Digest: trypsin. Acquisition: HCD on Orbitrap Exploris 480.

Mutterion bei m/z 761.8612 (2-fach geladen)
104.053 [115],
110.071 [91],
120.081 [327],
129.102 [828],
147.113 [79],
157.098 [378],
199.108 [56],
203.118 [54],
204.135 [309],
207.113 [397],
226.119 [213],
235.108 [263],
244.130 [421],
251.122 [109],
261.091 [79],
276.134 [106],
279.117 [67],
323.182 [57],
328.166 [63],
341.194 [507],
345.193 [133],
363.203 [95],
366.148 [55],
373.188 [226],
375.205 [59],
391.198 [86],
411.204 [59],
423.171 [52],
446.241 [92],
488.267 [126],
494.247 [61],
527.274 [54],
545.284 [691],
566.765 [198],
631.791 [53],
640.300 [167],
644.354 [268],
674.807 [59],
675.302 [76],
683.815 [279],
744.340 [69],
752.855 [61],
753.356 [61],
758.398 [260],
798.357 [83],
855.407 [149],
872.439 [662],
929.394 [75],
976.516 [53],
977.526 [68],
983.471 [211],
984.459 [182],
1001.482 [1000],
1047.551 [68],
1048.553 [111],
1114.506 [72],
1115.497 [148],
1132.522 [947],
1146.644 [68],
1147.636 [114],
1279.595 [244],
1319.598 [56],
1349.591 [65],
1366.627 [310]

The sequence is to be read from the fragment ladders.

Precursor m/z 761.8612, charge 2+, neutral mass 1521.708 Da.

Here is the y series, read from the C-terminus and starting from water plus a proton (19.018):
y1 147.113: +128.095 = K
y2 204.135: +57.022 = G
y3 341.194: +137.059 = H
y4 488.267: +147.073 = F
y5 545.284: +57.017 = G
y6 644.354: +99.070 = V
y7 758.398: +114.044 = N
y8 872.439: +114.041 = N
y9 1001.482: +129.043 = E
y10 1132.522: +131.040 = M
y11 1279.595: +147.073 = F
y12 1366.627: +87.032 = S
Step from the last y ion to MH+: 156.09 = a mass that would fit R, or G + V

Take a proton (1.007) as the start and read the b series from the N-terminus:
b(n) 157.098: +156.091 = a mass that would fit R, or G + V
b(n) 244.130: +87.032 = S
b(n) 391.198: +147.068 = F
b(n) 1319.598: +928.400 = unidentified residues
Delta mass, final b ion to full peptide (MH+ minus water): 185.11 = a mass that would fit G + K

What the steps support is {156.091}SFMENNVGFHGK; they leave the rest open.

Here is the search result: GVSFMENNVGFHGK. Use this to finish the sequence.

GV accounts for the 156.091 gap (calc. 156.090).
Its calculated mass is 1521.703 Da, and the precursor gives 1521.708.

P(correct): 99%
Annotated peaks:
104.053 imm(M)
110.071 imm(H)
120.081 imm(F)
129.102 a2
147.113 y1
157.098 b2
204.135 y2
207.113 internal SF-CO
226.119 b3-H2O
235.108 internal SF
244.130 b3
251.122 internal FM-CO
261.091 internal ME
279.117 internal FM
323.182 y3-H2O
341.194 y3
363.203 a4
366.148 internal SFM
373.188 b4-H2O
391.198 b4
488.267 y4
545.284 y5
566.765 y10 2+
631.791 y11-NH3 2+
640.300 y11 2+
644.354 y6
674.807 y12-H2O 2+
675.302 y12-NH3 2+
683.815 y12 2+
752.855 parent-H2O 2+
753.356 parent-H2O 2+ M+1
758.398 y7
855.407 y8-NH3
872.439 y8
983.471 y9-H2O
984.459 y9-NH3
1001.482 y9
1114.506 y10-H2O
1115.497 y10-NH3
1132.522 y10
1279.595 y11
1319.598 b12
1349.591 y12-NH3
1366.627 y12